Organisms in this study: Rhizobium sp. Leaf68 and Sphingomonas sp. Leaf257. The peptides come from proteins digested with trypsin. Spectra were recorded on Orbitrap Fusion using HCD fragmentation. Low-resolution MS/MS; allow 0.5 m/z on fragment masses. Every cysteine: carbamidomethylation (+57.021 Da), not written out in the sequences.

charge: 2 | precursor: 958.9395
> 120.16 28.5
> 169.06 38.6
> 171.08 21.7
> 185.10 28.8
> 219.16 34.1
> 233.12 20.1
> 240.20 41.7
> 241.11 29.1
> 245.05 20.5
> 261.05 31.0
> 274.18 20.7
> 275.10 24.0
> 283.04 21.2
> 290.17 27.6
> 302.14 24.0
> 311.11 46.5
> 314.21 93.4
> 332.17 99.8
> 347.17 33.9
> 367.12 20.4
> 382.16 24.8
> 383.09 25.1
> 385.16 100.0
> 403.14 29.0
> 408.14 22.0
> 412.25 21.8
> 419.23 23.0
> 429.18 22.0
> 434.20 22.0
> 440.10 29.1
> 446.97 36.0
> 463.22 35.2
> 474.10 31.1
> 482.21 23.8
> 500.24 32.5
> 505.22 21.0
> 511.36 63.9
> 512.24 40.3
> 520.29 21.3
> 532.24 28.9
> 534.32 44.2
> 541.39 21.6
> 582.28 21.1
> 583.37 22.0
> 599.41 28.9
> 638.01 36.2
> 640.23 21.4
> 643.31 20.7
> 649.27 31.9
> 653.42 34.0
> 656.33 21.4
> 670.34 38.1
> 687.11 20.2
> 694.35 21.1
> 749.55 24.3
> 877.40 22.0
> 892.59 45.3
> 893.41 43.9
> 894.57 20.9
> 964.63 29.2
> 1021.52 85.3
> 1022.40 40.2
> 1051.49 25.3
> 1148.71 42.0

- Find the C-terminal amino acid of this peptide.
  It is lysine (K).

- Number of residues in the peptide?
  18 residues long.

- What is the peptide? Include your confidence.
  EMAAFAQFGSDLDASTQK
Chance of being right: 0.99

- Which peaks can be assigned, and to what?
  120.16 → immonium F
233.12 → a2
261.05 → b2
275.10 → y2
314.21 → b3-H2O
332.17 → b3
385.16 → b4-H2O
403.14 → b4
463.22 → y4
511.36 → y10^2
532.24 → b5-H2O
534.32 → y5
649.27 → y6
877.40 → y8
1021.52 → y10
1022.40 → y10 iso1

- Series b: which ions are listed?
  b2, b3 and b4.

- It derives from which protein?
  ATP synthase subunit alpha (atpA, A0A147HS48, Sphingomonas sanguinis), residues 399 to 416; number of other genes with the same peptide: 1.

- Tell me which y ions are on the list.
  y2, y4, y5, y6, y8 and y10.